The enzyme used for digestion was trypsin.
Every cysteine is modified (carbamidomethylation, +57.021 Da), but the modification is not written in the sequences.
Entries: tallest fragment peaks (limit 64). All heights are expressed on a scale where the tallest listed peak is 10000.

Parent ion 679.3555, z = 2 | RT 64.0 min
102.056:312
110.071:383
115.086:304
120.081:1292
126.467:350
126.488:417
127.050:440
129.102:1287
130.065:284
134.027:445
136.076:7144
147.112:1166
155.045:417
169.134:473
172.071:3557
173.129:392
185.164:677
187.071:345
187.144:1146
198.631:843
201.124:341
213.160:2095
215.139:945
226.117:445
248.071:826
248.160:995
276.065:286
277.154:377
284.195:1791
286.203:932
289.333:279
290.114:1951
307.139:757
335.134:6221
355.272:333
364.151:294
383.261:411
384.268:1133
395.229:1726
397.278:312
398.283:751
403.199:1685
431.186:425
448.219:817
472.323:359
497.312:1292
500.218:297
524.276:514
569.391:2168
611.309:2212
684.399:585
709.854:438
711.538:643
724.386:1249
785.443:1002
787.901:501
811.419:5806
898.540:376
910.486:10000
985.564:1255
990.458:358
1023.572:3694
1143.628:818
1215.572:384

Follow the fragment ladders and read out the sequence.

Precursor: m/z 679.3555; charge: 2+; neutral mass: 1356.696 Da.

Start at 19.018 (water plus a proton) and follow the y series from the C-terminus:
y1 147.112: +128.094 = K
y2 248.160: +101.048 = T
y3 395.229: +147.069 = F
y4 524.276: +129.047 = E
y5 611.309: +87.033 = S
y6 724.386: +113.077 = L/I
y7 811.419: +87.033 = S
y8 910.486: +99.067 = V
y9 1023.572: +113.086 = L/I
From the end of the y ladder to the whole peptide (MH+): 334.13 = a gap (residues unknown)

b ions in order from the N-terminus, measured from a proton (1.007):
b2 172.071: +171.064 = a mass that would fit G + N
b3 335.134: +163.063 = Y
b4 448.219: +113.085 = L/I

What the steps support is <171.064>YLVSLSEFTK; they leave the rest open. L stands for leucine or isoleucine, which have the same mass.

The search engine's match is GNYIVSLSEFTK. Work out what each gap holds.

171.064 Da is GN, whose residues add up to 171.064.
Peptide mass: 1356.693 Da (calculated).

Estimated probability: 0.99
Annotated peaks: immonium E = 102.056, immonium F = 120.081, y1-H2O = 129.102, immonium Y = 136.076, y1 = 147.112, b2-NH3 = 155.045, b2 = 172.071, SL-CO internal = 173.129, IV-CO internal = 185.164, SL internal = 201.124, IV internal = 213.160, y2 = 248.160, YI internal = 277.154, a3 = 307.139, b3 = 335.134, SEF internal = 364.151, y3 = 395.229, b4 = 448.219, y4 = 524.276, y5 = 611.309, y6 = 724.386, y7 = 811.419, y8 = 910.486, y9 = 1023.572
Another precursor seems to contribute: TLSASITPDALLR (2+, m/z 679.39): b2 = 215.139, y4 = 472.323, y6 = 684.399, y8 = 898.540, y9 = 985.564, y11 = 1143.628